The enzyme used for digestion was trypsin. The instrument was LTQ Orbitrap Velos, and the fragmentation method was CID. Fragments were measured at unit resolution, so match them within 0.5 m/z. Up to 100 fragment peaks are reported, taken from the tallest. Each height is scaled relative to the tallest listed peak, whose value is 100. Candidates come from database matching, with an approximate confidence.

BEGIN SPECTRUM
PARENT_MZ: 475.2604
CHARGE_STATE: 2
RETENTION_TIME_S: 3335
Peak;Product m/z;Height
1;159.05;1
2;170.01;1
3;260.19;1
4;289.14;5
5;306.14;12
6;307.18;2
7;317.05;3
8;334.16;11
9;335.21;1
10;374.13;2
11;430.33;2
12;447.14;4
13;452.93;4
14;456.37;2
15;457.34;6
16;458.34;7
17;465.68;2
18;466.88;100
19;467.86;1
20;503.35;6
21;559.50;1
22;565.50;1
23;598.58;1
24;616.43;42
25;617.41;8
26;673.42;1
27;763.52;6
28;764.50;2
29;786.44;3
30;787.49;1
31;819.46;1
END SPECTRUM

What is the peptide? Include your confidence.
WFLENIK - firm

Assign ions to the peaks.
374.13 -> y3 +NIK, 503.35 -> y4 +E, 616.43 -> y5 +L, 763.52 -> y6 +F, 334.16 -> b2 +WF, 447.14 -> b3 +L, 786.44 -> b6-NH3, 306.14 -> a2, 617.41 -> y5 M+1, 764.50 -> y6 M+1, 787.49 -> b6-NH3 M+1